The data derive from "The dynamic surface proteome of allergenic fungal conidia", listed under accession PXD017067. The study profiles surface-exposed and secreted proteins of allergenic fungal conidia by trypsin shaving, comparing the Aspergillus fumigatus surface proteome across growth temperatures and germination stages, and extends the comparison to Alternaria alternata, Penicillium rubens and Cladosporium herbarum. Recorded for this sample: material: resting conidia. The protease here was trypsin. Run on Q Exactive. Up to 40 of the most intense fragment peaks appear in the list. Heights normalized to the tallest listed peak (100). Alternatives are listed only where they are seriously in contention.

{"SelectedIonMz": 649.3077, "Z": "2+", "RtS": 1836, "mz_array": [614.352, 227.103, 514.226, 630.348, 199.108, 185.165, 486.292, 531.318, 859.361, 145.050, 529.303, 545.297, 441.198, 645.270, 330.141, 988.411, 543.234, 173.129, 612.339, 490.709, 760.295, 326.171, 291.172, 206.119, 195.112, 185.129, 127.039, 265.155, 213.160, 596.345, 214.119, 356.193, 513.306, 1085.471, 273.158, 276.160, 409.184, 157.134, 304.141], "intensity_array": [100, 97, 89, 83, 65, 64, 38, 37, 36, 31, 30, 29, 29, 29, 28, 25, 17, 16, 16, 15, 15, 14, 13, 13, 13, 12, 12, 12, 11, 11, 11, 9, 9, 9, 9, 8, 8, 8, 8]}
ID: VIPEVDMPSHSS
Reliability: very high
Also possible: none
Chemical formula: C55H88N14O20S | Monoisotopic mass: 1296.6020 Da | Intensity explained: 35% | Bond coverage: 7 of 11 | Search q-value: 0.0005 | Precursor neutral mass: 1296.601 Da | Peptide ends: one end was not made by the enzyme | Residues the ladder does not order: V1-I2, P8-S9, H10-S12
Labelled peaks:
514.226 y5
185.165 a2
859.361 y8
441.198 int(PEVD)
645.270 y6
330.141 y3
988.411 y9
543.234 y10++
760.295 y7
326.171 int(PEV)
213.160 b2
1085.471 y10
409.184 int(PSHS)